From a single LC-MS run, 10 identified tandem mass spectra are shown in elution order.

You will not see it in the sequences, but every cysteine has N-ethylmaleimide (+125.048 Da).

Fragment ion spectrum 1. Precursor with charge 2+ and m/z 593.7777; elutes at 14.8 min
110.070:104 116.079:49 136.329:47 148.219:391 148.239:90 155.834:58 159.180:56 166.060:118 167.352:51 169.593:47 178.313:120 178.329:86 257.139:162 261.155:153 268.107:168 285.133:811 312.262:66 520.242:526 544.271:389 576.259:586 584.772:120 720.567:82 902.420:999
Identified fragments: [(261.155, "y3"), (544.271, "y6"), (902.420, "y10"), (520.242, "y11²⁺"), (285.133, "b2"), (257.139, "a2"), (584.772, "p-H2O²⁺"), (110.070, "imm. H")]
Peptide call: FHGEATPGEGGK
Certainty: 0.90
Elemental formula: C51H75N15O18 | Precursor mass error: -0.5 ppm | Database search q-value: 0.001 | Order not shown by the fragments: G3-T6, P7-E9, G10-K12

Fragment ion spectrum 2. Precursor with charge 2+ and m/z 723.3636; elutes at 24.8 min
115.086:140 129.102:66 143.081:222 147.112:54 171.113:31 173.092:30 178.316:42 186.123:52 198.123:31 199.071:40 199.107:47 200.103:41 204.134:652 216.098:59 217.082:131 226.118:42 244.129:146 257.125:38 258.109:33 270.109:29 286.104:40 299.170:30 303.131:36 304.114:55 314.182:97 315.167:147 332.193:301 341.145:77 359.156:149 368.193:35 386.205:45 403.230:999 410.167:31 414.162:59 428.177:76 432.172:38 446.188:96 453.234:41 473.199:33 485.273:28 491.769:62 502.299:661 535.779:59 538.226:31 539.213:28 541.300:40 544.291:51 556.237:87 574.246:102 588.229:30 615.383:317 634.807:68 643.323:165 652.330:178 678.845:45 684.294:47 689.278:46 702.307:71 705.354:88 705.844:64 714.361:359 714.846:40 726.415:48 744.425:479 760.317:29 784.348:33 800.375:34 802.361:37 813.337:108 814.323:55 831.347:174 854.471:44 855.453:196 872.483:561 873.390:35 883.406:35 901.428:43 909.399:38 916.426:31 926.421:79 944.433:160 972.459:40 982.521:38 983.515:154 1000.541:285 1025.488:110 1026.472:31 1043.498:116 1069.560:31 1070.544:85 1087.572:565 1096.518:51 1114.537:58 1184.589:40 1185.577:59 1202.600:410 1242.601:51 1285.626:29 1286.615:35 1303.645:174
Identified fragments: [(147.112, "y1"), (204.134, "y2"), (332.193, "y3"), (403.230, "y4"), (502.299, "y5"), (615.383, "y6"), (744.425, "y7"), (872.483, "y8"), (1000.541, "y9"), (1087.572, "y10"), (544.291, "y10²⁺"), (1202.600, "y11"), (1303.645, "y12"), (652.330, "y12²⁺"), (143.081, "b2"), (244.129, "b3"), (359.156, "b4"), (446.188, "b5"), (574.246, "b6"), (702.307, "b7"), (831.347, "b8"), (944.433, "b9"), (1043.498, "b10"), (1114.537, "b11"), (1242.601, "b12"), (129.102, "y1-H2O"), (186.123, "y2-H2O"), (314.182, "y3-H2O"), (315.167, "y3-NH3"), (386.205, "y4-NH3"), (485.273, "y5-NH3"), (726.415, "y7-H2O"), (854.471, "y8-H2O"), (855.453, "y8-NH3"), (983.515, "y9-NH3"), (491.769, "y9-H2O²⁺"), (1069.560, "y10-H2O"), (1070.544, "y10-NH3"), (535.779, "y10-NH3²⁺"), (1184.589, "y11-H2O"), (1185.577, "y11-NH3"), (1285.626, "y12-H2O"), (1286.615, "y12-NH3"), (643.323, "y12-H2O²⁺"), (678.845, "y13-H2O²⁺"), (226.118, "b3-H2O"), (341.145, "b4-H2O"), (428.177, "b5-H2O"), (556.237, "b6-H2O"), (684.294, "b7-H2O"), (813.337, "b8-H2O"), (814.323, "b8-NH3"), (926.421, "b9-H2O"), (1025.488, "b10-H2O"), (1026.472, "b10-NH3"), (1096.518, "b11-H2O"), (115.086, "a2"), (714.361, "p-H2O²⁺"), (714.846, "p-NH3²⁺"), (171.113, "internal VA"), (173.092, "internal AT"), (199.071, "internal TD-H2O"), (200.103, "internal AQ"), (216.098, "internal SQ"), (217.082, "internal TD"), (257.125, "internal QQ"), (258.109, "internal QE"), (286.104, "internal TDS-H2O"), (299.170, "internal VAQ"), (304.114, "internal TDS"), (432.172, "internal TDSQ"), (473.199, "internal SQQE")]
Peptide call: AATDSQQEIVAQGK
Certainty: 0.99
Elemental formula: C59H100N18O24 | Precursor mass error: -2.2 ppm | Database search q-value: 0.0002 | Order not shown by the fragments: none

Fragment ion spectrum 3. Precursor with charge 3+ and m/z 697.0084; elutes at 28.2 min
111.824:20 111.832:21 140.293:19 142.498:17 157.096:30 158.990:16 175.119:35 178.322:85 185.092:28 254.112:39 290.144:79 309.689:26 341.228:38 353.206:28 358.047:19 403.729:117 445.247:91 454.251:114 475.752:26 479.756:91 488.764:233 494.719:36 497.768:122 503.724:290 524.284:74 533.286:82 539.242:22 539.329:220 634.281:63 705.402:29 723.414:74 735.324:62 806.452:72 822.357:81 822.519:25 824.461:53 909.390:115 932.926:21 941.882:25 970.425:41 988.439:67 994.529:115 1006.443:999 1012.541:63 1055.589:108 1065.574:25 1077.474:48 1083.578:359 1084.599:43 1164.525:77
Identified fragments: [(175.119, "y1"), (290.144, "y2"), (634.281, "y6"), (735.324, "y7"), (822.357, "y8"), (909.390, "y9"), (1006.443, "y10"), (503.724, "y10²⁺"), (1077.474, "y11"), (539.242, "y11²⁺"), (341.228, "b3"), (539.329, "b5"), (723.414, "b7"), (824.461, "b8"), (1012.541, "b10"), (1083.578, "b11"), (988.439, "y10-H2O"), (494.719, "y10-H2O²⁺"), (309.689, "b6-H2O²⁺"), (705.402, "b7-H2O"), (353.206, "b7-H2O²⁺"), (806.452, "b8-H2O"), (403.729, "b8-H2O²⁺"), (454.251, "b9-H2O²⁺"), (994.529, "b10-H2O"), (497.768, "b10-H2O²⁺"), (1065.574, "b11-H2O"), (533.286, "b11-H2O²⁺"), (1055.589, "a11"), (157.096, "internal PS-CO"), (185.092, "internal PS")]
Peptide call: RLAPTPSTTSAPSSTGTADDR
Certainty: 0.99
Elemental formula: C84H141N27O35 | Precursor mass error: -2.4 ppm | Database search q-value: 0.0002 | Order not shown by the fragments: R1-A3, P4-T5, P6-S7, T9-S10, G16-D19

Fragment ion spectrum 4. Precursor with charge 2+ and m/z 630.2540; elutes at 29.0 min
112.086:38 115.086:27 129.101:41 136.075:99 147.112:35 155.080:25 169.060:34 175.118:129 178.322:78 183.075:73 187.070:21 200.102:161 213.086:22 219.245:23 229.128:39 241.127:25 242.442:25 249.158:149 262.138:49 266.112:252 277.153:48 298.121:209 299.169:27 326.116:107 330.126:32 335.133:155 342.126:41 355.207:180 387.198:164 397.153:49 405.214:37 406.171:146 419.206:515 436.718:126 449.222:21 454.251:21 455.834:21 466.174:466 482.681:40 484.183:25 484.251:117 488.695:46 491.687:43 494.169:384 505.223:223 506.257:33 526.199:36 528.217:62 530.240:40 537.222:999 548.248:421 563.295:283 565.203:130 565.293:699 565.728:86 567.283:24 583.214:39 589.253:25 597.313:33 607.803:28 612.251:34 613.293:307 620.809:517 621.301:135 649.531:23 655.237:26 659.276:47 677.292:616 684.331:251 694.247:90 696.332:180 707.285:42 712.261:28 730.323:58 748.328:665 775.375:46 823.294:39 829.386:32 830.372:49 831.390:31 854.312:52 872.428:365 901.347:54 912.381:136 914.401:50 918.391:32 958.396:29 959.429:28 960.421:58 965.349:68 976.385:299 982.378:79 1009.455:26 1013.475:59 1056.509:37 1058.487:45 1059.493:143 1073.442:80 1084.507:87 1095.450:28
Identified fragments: [(175.118, "y1"), (419.206, "y3"), (548.248, "y4"), (677.292, "y5"), (748.328, "y6"), (976.385, "y7"), (488.695, "y7²⁺"), (1073.442, "y8"), (537.222, "y8²⁺"), (565.728, "y9²⁺"), (187.070, "b2"), (583.214, "b5"), (712.261, "b6"), (355.207, "y3-CH4SO"), (484.251, "y4-CH4SO"), (530.240, "y4-H2O"), (613.293, "y5-CH4SO"), (659.276, "y5-H2O"), (684.331, "y6-CH4SO"), (730.323, "y6-H2O"), (912.381, "y7-CH4SO"), (505.223, "y8-CH4SO²⁺"), (528.217, "y8-H2O²⁺"), (169.060, "b2-H2O"), (266.112, "b3-H2O"), (494.169, "b4-H2O"), (565.203, "b5-H2O"), (694.247, "b6-H2O"), (823.294, "b7-H2O"), (155.080, "internal GP"), (298.121, "internal PC-CO"), (326.116, "internal PC"), (330.126, "internal AEE"), (397.153, "internal PCA"), (526.199, "internal PCAE"), (655.237, "internal PCAEE"), (112.086, "imm. R-NH3")]
Peptide call: EGPCAEEPM[Oxidation]R
Certainty: 0.99
Elemental formula: C50H78N14O20S2 | Precursor mass error: -1.9 ppm | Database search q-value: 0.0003 | Order not shown by the fragments: P8-M9

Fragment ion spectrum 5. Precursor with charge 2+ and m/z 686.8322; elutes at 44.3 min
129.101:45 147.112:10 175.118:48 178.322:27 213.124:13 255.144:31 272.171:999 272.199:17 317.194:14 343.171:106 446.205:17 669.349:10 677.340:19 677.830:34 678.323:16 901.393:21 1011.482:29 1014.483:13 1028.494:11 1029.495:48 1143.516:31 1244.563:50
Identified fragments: [(147.112, "y1"), (446.205, "y3"), (901.393, "y6"), (1014.483, "y7"), (1143.516, "y8"), (1244.563, "y9"), (129.101, "y1-H2O"), (213.124, "b2-NH3"), (677.830, "p-H2O²⁺"), (678.323, "p-NH3²⁺")]
Peptide call: KTEICQVCAK
Certainty: 0.90
Elemental formula: C58H97N15O19S2 | Precursor mass error: -2.0 ppm | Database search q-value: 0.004 | Order not shown by the fragments: C5-V7, C8-A9

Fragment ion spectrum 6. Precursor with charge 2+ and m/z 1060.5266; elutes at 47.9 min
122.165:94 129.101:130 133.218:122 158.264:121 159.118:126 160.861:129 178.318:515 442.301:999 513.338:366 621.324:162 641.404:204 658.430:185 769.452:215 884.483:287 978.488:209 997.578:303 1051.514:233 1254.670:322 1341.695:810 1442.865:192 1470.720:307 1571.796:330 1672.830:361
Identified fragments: [(442.301, "y4"), (513.338, "y5"), (641.404, "y6"), (769.452, "y7"), (884.483, "y8"), (997.578, "y9"), (1254.670, "y11"), (1341.695, "y12"), (1470.720, "y13"), (1571.796, "y14"), (1672.830, "y15"), (129.101, "y1-H2O"), (1051.514, "p-H2O²⁺")]
Peptide call: YGVQTTESEQLDQQAPVVK
Certainty: 0.99
Elemental formula: C91H146N24O34 | Precursor mass error: -2.2 ppm | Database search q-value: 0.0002 | Order not shown by the fragments: Y1-Q4, E9-Q10, P16-K19

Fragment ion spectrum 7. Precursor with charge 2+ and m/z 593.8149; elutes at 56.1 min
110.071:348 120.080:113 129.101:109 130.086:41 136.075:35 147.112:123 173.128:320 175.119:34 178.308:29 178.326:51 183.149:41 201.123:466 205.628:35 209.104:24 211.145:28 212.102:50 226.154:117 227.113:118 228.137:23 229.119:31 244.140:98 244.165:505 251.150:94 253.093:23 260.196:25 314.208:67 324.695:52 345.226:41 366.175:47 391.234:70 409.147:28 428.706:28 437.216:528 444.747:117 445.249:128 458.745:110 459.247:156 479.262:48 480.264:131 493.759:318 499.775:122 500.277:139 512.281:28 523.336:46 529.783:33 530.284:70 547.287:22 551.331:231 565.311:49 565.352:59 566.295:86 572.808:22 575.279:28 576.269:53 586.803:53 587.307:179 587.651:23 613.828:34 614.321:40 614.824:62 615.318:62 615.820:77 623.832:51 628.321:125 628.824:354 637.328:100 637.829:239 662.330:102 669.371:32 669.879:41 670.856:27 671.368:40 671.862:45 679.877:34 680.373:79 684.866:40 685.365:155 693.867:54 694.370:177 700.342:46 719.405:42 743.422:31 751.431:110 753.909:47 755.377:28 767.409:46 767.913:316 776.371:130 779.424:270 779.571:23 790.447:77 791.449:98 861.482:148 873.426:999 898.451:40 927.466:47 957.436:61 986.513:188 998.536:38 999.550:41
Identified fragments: [(175.119, "y1"), (345.226, "y3"), (662.330, "y6"), (776.371, "y7"), (873.426, "y8"), (437.216, "y8²⁺"), (986.513, "y9"), (493.759, "y9²⁺"), (201.123, "b2"), (314.208, "b3"), (428.706, "y8-NH3²⁺"), (173.128, "a2")]
Peptide call: TVLPNMADVAR
Certainty: 0.99
Elemental formula: C50H87N15O16S | Precursor mass error: -2.0 ppm | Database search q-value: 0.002 | Order not shown by the fragments: T1-V2, M6-D8, V9-A10

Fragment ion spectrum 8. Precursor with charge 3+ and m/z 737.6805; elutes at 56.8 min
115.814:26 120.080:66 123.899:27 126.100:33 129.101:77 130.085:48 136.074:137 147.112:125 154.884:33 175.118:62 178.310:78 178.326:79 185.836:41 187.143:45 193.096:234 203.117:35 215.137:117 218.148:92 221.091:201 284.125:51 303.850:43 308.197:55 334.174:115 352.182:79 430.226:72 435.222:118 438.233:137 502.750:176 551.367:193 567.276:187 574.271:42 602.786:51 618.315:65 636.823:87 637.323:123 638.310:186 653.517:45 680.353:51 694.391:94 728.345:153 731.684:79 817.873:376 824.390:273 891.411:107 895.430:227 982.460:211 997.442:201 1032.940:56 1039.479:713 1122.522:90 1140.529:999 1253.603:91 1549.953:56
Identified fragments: [(147.112, "y1"), (218.148, "y2"), (430.226, "y4"), (352.182, "b5²⁺"), (502.750, "b8²⁺"), (567.276, "b9²⁺"), (602.786, "b10²⁺"), (817.873, "b14²⁺"), (891.411, "b15²⁺"), (997.442, "b17²⁺"), (129.101, "y1-H2O"), (130.085, "y1-NH3"), (731.684, "p-H2O³⁺"), (284.125, "internal PDA"), (120.080, "imm. F")]
Peptide call: RRQFDSVDEAISDDFPDAK
Certainty: 0.90
Elemental formula: C94H143N27O35 | Precursor mass error: -2.0 ppm | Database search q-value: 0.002 | Order not shown by the fragments: R1-D5, S6-D8, I11-D14, P16-D17

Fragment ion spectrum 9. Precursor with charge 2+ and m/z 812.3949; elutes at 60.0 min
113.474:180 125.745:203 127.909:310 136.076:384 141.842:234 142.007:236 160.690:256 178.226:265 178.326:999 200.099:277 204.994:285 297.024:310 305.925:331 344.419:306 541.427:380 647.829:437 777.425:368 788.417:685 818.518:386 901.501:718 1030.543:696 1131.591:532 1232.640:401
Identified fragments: [(788.417, "y6"), (901.501, "y7"), (1030.543, "y8"), (1131.591, "y9"), (1232.640, "y10"), (136.076, "imm. Y")]
Peptide call: YGGNTTEILELEER
Certainty: 0.90
Elemental formula: C69H110N18O27 | Precursor mass error: -2.2 ppm | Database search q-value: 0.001 | Order not shown by the fragments: Y1-N4, L9-R14

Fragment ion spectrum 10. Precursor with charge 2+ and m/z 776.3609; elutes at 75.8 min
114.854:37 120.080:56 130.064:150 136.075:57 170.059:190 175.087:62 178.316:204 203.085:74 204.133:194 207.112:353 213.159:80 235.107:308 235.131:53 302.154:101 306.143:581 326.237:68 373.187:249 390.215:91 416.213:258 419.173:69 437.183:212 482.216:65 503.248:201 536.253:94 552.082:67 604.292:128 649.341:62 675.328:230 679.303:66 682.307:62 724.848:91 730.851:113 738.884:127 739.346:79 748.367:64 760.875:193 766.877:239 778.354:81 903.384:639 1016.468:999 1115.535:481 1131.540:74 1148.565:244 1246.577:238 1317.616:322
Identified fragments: [(204.133, "y2"), (416.213, "y4"), (503.248, "y5"), (604.292, "y6"), (675.328, "y7"), (903.384, "y8"), (1016.468, "y9"), (1115.535, "y10"), (1246.577, "y11"), (1317.616, "y12"), (235.107, "b2"), (306.143, "b3"), (437.183, "b4"), (536.253, "b5"), (649.341, "b6"), (419.173, "b4-H2O"), (207.112, "a2"), (203.085, "internal AM"), (213.159, "internal VL"), (302.154, "internal AMV"), (120.080, "imm. F")]
Peptide call: SFAMVLCATSPDGK
Certainty: 0.99
Elemental formula: C67H106N16O22S2 | Precursor mass error: -2.4 ppm | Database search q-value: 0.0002 | Order not shown by the fragments: S1-F2, P11-D12, G13-K14

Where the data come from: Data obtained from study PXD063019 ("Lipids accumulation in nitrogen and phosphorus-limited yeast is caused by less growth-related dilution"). The study covers Yarrowia lipolytica and Rhodotorula toruloides. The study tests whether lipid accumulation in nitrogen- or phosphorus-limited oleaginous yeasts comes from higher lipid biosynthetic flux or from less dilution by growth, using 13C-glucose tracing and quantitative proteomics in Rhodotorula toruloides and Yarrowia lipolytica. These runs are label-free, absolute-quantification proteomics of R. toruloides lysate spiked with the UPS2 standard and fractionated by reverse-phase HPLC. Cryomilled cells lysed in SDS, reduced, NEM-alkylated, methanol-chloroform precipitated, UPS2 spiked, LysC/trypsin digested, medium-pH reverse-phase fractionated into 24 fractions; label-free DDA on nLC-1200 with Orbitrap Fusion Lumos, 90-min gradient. Conditions of this sample: strain: IFO0880; material: cells; method: label-free data-dependent acquisition, Orbitrap Fusion Lumos. The digestion used trypsin. Frag. method: HCD.